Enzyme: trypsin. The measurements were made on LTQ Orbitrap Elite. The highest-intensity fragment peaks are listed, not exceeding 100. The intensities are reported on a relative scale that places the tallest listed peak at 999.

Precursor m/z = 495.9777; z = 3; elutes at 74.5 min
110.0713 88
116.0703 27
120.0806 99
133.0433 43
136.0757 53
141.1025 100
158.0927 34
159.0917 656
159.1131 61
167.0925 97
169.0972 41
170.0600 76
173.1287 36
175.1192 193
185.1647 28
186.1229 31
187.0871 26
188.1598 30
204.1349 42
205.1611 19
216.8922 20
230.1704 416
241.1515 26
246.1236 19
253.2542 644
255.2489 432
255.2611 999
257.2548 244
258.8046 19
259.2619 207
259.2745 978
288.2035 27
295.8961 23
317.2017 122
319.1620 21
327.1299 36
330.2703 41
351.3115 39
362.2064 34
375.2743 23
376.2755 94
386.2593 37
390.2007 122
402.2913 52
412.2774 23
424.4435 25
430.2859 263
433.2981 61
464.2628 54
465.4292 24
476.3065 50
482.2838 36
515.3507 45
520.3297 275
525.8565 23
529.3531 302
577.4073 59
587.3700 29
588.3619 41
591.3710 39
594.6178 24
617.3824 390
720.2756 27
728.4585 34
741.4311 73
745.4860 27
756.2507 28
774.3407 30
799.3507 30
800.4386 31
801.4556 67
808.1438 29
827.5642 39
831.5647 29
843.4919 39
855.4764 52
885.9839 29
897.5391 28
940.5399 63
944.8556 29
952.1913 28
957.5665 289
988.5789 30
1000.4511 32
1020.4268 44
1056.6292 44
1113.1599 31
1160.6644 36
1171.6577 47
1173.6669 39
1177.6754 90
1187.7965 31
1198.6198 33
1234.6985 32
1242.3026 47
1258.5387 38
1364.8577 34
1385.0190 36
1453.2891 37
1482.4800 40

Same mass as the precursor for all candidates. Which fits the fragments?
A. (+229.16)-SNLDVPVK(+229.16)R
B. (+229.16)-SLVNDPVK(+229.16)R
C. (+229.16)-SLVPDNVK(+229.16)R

C fits best. Matching b and y ions: 4 for A, 7 for B and 9 for C.

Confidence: secure, 99%
Matched peaks: 158.0927 (y1-NH3), 175.1192 (y1), 230.1704 (cleaved tag), 317.2017 (b1), 402.2913 (a2), 412.2774 (b2-H2O), 430.2859 (b2), 515.3507 (y2-NH3), 529.3531 (b3), 728.4585 (y4-NH3), 741.4311 (b5), 745.4860 (y4), 843.4919 (y5-NH3), 855.4764 (b6), 940.5399 (y6-NH3), 957.5665 (y6), 1056.6292 (y7)